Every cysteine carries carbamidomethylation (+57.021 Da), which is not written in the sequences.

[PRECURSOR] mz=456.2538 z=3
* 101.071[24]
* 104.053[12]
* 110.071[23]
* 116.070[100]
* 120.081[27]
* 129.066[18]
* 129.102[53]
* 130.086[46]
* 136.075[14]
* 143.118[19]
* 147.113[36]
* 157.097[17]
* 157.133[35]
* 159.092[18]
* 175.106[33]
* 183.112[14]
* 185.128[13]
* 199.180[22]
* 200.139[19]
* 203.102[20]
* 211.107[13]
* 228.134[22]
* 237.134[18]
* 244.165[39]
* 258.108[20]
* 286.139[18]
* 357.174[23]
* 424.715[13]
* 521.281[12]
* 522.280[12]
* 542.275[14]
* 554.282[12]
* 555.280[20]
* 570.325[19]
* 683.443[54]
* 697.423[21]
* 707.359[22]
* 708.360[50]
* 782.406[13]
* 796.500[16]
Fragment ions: 147.113 (y1 +K) | 542.275 (y9++) | 185.128 (b2 +AL) | 554.282 (b10++) | 129.102 (y1-H2O) | 130.086 (y1-NH3) | 157.133 (a2) | 101.071 (Imm-Q) | 104.053 (Imm-M) | 110.071 (Imm-H)
Candidate: ALVHQLMQEGLK
P(correct): 0.90
Molecular formula: C60H103N17O17S
Error: -3.1 ppm
Source protein: 4-hydroxy-3-methylbut-2-en-1-yl diphosphate synthase (flavodoxin) (ispG, A0A6N2WAY4)
Taxon: Bacteroides intestinalis
Stretches of unproven order: A1-L2, H4-G10

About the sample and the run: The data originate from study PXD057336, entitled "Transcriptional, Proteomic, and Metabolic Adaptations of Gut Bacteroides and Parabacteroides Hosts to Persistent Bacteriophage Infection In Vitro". Digest: trypsin. Acquisition details: instrument Orbitrap Exploris 480, fragmentation HCD.